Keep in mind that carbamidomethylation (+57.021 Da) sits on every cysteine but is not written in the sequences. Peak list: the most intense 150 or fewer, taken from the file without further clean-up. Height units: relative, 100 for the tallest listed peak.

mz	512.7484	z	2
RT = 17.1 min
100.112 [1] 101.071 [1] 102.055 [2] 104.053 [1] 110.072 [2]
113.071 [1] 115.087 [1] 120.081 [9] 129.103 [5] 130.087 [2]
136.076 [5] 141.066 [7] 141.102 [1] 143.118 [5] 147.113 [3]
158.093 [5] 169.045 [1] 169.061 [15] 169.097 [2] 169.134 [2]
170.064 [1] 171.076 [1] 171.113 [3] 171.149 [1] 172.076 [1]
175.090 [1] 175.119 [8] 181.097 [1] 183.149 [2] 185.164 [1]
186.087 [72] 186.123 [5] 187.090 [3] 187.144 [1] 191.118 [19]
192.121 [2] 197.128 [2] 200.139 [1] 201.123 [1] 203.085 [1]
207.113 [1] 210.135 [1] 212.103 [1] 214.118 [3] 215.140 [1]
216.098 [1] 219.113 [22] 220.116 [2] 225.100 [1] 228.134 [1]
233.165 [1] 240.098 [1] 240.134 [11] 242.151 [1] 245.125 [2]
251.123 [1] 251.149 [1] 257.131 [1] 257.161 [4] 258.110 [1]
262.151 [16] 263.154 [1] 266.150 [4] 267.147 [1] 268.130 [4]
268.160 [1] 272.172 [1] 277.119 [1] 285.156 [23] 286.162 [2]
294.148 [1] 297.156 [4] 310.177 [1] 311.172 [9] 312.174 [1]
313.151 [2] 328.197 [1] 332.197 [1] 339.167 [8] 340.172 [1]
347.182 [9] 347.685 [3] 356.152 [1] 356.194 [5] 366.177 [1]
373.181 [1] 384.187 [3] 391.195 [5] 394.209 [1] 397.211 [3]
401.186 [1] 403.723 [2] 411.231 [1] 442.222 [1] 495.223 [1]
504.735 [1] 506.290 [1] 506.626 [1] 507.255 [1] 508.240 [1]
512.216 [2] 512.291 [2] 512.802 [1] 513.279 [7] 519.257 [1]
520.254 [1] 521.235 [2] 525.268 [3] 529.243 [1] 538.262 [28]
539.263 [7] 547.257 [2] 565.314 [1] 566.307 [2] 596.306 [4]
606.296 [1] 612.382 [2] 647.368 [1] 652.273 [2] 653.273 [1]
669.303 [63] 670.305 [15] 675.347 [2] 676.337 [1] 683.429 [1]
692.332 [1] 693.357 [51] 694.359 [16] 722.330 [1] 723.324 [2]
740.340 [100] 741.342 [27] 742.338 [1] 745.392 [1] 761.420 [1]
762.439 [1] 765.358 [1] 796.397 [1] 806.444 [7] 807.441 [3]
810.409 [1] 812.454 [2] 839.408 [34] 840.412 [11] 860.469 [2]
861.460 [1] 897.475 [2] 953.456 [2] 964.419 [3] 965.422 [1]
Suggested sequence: ANVAMFESR (99%)
Calculated mass: 1023.4808 Da
Mass error: +1.4 ppm
Share of listed intensity explained: 62%
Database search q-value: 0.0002
Protein match: Large ribosomal subunit protein bL9 (rplI, Q9KUY9)
Neutral mass: 1023.482 Da
Peak identities: 175.119 y1 | 262.151 y2 | 391.195 y3 | 538.262 y4 | 669.303 y5 | 740.340 y6 | 839.408 y7 | 953.456 y8 | 186.087 b2 | 285.156 b3 | 356.194 b4 | 245.125 y2-NH3 | 373.181 y3-H2O | 520.254 y4-H2O | 521.235 y4-NH3 | 652.273 y5-NH3 | 722.330 y6-H2O | 169.061 b2-NH3 | 267.147 b3-H2O | 268.130 b3-NH3 | 339.167 b4-NH3 | 158.093 a2 | 257.161 a3 | 328.197 a4 | 143.118 int VA-CO | 171.113 int VA | 175.090 int AM-CO | 186.123 int NV-CO | 203.085 int AM | 214.118 int NV | 277.119 int FE | 102.055 immonium E | 104.053 immonium M | 120.081 immonium F | 170.064 b2-NH3 M+1 | 187.090 b2 M+1 | 263.154 y2 M+1 | 286.162 b3 M+1 | 340.172 b4-NH3 M+1 | 539.263 y4 M+1 | 653.273 y5-NH3 M+1 | 670.305 y5 M+1 | 741.342 y6 M+1 | 840.412 y7 M+1
Likely also present: AFIPAQSYK, charge 2, m/z 512.78; its peaks: 147.113 y1 | 219.113 b2 | 310.177 y2 | 332.197 b3 | 397.211 y3 | 525.268 y4 | 596.306 y5 | 693.357 y6 | 806.444 y7

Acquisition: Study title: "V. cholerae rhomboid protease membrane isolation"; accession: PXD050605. Species of origin: Vibrio cholerae O1 biovar El Tor str. N16961. Conditions of this sample: strain: N16961; material: membrane fraction; fraction: gel band 10. Protein digestion was performed with trypsin. Which instrument? Orbitrap Fusion Lumos.